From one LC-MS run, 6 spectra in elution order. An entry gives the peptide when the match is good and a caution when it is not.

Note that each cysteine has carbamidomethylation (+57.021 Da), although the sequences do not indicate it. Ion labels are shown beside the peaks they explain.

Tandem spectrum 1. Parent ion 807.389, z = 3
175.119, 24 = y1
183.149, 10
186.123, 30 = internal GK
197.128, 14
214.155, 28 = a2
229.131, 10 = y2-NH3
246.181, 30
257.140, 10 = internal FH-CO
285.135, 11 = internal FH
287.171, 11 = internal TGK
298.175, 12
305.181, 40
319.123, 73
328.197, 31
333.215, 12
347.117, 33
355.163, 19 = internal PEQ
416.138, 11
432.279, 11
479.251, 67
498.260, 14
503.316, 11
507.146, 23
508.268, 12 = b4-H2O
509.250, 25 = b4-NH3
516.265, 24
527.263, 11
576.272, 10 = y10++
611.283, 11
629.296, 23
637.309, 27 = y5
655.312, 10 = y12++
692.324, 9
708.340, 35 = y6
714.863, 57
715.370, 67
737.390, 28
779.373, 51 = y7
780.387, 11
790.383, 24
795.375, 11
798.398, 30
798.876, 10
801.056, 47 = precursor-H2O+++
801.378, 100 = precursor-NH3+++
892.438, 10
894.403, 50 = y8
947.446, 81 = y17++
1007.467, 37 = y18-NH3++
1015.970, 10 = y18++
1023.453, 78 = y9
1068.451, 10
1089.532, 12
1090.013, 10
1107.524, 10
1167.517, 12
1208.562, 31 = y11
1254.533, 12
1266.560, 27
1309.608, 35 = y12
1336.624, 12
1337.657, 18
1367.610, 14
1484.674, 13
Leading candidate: QLFHPEQMVTGKEDAANNYAR isolated at M+1
Probability correct: 0.98

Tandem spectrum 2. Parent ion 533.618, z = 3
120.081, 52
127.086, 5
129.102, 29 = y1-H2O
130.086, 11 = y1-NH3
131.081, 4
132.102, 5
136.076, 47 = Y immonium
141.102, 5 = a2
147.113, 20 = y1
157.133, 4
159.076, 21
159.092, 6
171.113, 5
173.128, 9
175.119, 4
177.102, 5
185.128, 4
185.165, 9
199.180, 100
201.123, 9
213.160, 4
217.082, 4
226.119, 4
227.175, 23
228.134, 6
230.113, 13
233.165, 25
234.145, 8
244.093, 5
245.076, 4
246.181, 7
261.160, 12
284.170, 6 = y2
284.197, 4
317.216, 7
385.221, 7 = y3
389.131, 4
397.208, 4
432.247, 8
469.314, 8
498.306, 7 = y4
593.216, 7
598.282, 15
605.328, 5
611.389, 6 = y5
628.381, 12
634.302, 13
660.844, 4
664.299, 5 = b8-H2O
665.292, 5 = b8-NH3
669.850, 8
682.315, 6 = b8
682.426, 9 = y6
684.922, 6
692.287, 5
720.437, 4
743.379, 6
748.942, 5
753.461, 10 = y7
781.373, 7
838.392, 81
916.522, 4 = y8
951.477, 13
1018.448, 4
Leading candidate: APDGNGGLYAALLTHK isolated at M+1
Probability correct: 0.99

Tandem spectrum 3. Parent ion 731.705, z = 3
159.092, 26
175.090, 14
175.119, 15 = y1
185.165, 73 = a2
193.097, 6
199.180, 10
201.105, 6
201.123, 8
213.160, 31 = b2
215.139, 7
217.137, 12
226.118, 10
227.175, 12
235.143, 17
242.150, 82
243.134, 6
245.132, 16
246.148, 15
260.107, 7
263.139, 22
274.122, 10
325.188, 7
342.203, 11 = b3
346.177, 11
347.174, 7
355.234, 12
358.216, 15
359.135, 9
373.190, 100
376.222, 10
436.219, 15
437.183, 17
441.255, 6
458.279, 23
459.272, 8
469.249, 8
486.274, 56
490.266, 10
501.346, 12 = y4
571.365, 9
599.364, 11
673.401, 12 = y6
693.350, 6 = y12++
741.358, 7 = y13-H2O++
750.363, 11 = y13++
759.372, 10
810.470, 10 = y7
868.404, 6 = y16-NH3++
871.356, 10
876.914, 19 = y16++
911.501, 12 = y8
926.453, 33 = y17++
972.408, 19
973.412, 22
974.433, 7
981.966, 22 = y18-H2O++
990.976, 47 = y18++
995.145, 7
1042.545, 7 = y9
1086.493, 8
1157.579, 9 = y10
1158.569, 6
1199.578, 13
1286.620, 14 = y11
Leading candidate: VIEVN(-17.03)GVNVEDMTHGDVVKR
Probability correct: 0.65
Alternatives: VIEVNGVN(-17.03)VEDMTHGDVVKR (0.05); something unlisted (0.30)
Too few site-determining ions to place the modification firmly.

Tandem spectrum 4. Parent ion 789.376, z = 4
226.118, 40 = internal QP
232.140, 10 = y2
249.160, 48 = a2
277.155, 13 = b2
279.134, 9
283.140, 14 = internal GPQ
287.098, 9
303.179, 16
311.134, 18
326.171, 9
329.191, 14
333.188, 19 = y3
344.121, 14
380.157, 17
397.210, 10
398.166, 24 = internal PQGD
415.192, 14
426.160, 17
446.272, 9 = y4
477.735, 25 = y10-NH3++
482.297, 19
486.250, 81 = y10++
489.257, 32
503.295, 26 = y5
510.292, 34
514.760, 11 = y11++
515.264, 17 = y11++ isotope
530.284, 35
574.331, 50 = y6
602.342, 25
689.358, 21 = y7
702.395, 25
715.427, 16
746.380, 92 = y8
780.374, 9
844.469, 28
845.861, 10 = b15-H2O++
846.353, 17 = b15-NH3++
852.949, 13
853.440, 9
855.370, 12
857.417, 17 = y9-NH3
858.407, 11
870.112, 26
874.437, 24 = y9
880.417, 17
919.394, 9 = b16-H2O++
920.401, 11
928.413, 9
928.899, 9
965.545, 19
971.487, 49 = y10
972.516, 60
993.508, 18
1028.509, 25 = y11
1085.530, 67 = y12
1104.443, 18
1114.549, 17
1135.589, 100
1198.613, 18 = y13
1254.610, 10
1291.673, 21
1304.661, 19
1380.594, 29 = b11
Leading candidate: YIDNDTVYHMQPSGSFVIGGPQGDAGLTGR isolated at M+2
Probability correct: 0.98

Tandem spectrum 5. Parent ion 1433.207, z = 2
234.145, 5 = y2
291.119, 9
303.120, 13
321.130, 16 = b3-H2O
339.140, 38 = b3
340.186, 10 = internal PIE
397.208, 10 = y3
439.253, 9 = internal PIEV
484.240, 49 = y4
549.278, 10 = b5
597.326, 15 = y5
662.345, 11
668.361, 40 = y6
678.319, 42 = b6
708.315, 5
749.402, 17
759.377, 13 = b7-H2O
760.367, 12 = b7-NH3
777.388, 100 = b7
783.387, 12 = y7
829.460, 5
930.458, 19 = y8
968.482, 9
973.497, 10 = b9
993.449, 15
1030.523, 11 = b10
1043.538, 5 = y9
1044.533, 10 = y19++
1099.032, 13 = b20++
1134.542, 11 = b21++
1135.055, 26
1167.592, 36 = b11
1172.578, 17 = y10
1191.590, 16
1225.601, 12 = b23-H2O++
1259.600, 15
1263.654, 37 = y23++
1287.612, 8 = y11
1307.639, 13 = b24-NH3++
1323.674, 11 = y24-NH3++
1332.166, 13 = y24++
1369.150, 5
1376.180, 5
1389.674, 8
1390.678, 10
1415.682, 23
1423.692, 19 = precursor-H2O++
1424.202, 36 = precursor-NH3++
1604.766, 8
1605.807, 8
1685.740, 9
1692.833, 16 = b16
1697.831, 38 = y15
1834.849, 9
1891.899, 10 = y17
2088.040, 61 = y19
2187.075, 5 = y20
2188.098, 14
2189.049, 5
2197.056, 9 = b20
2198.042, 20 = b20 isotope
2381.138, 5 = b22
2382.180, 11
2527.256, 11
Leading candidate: NSHPIEVPVGHPAEIDEIFDAISYSK isolated at M+1
Probability correct: 0.99

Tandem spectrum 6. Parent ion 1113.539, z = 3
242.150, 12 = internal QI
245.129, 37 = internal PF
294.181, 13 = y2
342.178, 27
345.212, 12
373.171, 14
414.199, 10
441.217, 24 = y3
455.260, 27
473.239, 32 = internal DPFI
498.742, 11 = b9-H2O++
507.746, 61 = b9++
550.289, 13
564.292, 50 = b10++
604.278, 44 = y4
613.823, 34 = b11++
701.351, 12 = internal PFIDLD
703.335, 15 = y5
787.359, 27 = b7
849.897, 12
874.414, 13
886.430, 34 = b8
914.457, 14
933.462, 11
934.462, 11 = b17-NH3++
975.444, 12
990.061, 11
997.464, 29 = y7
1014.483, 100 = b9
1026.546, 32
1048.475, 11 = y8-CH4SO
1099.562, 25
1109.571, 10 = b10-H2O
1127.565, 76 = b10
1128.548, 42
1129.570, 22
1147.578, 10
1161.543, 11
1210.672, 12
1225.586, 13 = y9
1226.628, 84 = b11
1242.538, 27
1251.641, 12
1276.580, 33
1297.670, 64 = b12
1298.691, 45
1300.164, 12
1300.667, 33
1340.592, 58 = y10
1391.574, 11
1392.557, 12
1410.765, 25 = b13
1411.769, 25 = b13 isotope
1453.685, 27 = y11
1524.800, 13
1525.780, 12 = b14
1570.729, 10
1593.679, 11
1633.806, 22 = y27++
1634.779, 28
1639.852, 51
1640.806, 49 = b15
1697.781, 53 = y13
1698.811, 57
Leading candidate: ASLERDDVQIVAIN(+0.98)DPFIDLDYMVYM(+15.99)FK isolated at M+1
Probability correct: 0.75
Alternatives: ASLERDDVQIVAINDPFIDLDYMVYM(+15.99)FK isolated at M+2 (0.15)
The 1 Da shift has two readings: isotope or deamidation.

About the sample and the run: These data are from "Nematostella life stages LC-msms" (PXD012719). Species sampled: Nematostella vectensis. The sample was digested using trypsin. Acquired on Q Exactive with HCD.